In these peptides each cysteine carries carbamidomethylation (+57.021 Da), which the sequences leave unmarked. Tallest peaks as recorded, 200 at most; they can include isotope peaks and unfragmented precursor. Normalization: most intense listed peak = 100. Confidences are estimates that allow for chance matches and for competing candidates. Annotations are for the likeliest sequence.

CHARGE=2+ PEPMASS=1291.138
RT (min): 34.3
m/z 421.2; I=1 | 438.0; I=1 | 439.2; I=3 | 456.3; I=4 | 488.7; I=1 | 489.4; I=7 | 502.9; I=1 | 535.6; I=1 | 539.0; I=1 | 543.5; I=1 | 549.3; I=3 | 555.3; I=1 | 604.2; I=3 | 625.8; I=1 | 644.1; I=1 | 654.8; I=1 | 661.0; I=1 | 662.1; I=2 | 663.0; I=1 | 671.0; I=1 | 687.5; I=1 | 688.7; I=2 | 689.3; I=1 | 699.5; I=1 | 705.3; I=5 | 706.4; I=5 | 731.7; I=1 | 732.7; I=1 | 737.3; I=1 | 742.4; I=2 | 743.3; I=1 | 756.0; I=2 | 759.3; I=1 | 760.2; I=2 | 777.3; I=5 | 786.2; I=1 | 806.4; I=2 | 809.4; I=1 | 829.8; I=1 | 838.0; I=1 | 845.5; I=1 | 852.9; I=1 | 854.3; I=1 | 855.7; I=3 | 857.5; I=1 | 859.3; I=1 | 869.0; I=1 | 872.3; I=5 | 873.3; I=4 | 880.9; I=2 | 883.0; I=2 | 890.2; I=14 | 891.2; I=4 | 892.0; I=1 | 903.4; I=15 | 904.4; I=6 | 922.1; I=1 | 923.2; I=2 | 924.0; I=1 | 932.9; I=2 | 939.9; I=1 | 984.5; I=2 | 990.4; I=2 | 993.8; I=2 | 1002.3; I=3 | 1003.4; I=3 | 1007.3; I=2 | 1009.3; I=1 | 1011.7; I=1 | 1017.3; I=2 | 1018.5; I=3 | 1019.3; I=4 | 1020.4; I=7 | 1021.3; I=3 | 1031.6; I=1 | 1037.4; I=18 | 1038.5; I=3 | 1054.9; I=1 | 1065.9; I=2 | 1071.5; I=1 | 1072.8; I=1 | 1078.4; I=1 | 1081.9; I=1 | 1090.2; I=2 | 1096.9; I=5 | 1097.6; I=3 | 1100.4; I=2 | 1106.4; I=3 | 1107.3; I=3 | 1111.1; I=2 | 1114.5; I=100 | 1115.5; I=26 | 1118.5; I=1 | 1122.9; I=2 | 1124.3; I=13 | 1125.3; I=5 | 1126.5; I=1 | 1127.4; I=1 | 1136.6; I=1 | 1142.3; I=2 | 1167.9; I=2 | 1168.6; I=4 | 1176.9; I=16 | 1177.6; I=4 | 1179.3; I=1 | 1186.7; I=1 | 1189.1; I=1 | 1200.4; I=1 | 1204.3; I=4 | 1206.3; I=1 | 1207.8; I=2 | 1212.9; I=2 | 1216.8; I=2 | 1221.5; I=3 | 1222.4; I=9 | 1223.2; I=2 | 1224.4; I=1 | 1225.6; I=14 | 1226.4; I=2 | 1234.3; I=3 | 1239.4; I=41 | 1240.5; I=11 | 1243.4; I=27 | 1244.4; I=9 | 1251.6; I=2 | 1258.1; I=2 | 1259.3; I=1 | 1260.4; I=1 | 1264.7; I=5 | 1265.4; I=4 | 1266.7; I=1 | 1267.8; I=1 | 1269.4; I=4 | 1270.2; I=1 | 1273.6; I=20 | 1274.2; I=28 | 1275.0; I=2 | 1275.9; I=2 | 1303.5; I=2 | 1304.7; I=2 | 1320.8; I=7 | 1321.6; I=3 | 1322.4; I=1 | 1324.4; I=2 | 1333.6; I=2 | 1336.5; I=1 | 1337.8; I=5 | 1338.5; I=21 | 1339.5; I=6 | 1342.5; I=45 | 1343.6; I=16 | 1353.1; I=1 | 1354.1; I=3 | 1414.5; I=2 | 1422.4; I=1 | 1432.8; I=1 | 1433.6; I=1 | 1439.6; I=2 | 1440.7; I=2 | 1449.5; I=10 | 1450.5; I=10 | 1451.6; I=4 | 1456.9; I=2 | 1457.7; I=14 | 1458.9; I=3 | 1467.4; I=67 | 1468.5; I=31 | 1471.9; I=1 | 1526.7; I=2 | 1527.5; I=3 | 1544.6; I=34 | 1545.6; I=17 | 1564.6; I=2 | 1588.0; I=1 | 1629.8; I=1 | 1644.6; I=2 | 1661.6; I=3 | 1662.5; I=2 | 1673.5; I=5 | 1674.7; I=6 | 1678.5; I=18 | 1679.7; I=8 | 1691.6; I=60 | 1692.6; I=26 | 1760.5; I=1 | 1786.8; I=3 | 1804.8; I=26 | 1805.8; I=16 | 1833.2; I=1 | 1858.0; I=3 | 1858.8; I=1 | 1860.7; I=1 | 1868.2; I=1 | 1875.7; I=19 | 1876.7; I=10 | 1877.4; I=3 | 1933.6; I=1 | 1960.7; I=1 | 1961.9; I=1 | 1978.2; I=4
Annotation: 1114.5 is y10, 1467.4 is b13, 1691.6 is y15, 1342.5 is y12, 1239.4 is b11, 1544.6 is y14, 1468.5 is b13 iso1, 1243.4 is y11, 1804.8 is y16, 1692.6 is y15 iso1, 1115.5 is y10 iso1, 1338.5 is b12, 1875.7 is y17, 1037.4 is b9, 1678.5 is b15, 1545.6 is y14 iso1, 1176.9 is y21^2, 1343.6 is y12 iso1, 1805.8 is y16 iso1, 903.4 is y8, 890.2 is b8, 1457.7 is y13, 1124.3 is b10, 1240.5 is b11 iso1, 1449.5 is b13-H2O, 1450.5 is b13-H2O iso1, 1244.4 is y11 iso1, 1222.4 is b11-NH3, 1679.7 is b15 iso1, 1020.4 is b9-NH3, 904.4 is y8 iso1, 1339.5 is b12 iso1, 1674.7 is y15-NH3, 1125.3 is b10 iso1, 872.3 is b8-H2O, 777.3 is b7, 705.3 is y6, 1673.5 is y15-H2O, 456.3 is b4, 1019.3 is b9-H2O, 891.2 is b8 iso1, 1527.5 is y14-NH3, 1106.4 is b10-H2O, 1321.6 is b12-NH3, 1038.5 is b9 iso1, 1661.6 is b15-NH3, 604.2 is y5, 439.2 is b4-NH3, 1221.5 is b11-H2O, 1786.8 is y16-H2O, 1021.3 is b9-NH3 iso1, 1017.3 is y9, 760.2 is b7-NH3, 1662.5 is b15-NH3 iso1, 1223.2 is b11-NH3 iso1, 1322.4 is b12-NH3 iso1
Plausible peptides:
* NNKVSYAIFSDVEPNPTTDTVNR, 0.99
Modified residues: none; Calculated mass: 2580.2456 Da; Matched intensity: 72%; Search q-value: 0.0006; Protein match: Aldehyde-alcohol dehydrogenase (C8U37_1337, A0A2T5I843); Protein positions: 514-536; Protein's organism: Trichococcus patagoniensis; Residues the ladder does not order: K3-V4, S5-Y6, P16-T17, D19-R23

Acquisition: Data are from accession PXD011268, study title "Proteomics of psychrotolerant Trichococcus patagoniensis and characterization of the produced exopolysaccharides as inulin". Derived from Trichococcus patagoniensis. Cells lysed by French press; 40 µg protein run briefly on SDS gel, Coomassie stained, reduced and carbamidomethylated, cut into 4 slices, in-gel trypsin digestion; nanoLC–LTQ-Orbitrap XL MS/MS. Conditions of this sample: strain: DSM 18806T; material: cells; treatment: growth at 30 °C; extract: French press lysate, in-gel tryptic digest; fraction: gel slice a. The enzyme used for digestion was trypsin. How were the ions fragmented? By CID. The fragment scans are low resolution (about ±0.5 m/z).